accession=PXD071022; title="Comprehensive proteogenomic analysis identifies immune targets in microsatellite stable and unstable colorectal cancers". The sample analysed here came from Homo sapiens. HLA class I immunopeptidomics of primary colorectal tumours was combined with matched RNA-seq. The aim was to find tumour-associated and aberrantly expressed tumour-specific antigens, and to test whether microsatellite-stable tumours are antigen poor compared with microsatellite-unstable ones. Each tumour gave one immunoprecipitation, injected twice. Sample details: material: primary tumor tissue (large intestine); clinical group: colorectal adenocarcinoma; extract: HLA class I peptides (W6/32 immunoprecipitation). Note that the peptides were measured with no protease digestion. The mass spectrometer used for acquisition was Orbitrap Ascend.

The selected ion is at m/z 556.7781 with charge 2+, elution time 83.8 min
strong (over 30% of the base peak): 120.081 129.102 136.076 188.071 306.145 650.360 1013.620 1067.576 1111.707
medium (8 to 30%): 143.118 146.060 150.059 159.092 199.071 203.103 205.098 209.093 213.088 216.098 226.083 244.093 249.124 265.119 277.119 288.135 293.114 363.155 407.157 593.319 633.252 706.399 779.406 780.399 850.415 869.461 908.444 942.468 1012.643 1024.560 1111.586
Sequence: NEYIMKAIM
Estimated confidence: secure, 99%
Modifications: none
Molecular formula: C49H81N11O14S2
Calculated mass: 1111.5406 Da
Precursor mass error: +1.0 ppm
Explained intensity: 19%
Protein: Exportin-2 (CSE1L, P55060)
Position in protein: 569-577
Order taken from the database: N1-E2, M5-A7
Ions assigned: 136.076 Y immonium, 150.059 y1, 216.098 a2, 226.083 b2-H2O, 244.093 b2, 407.157 b3, 593.319 y5, 706.399 y6, 850.415 b7, 869.461 y7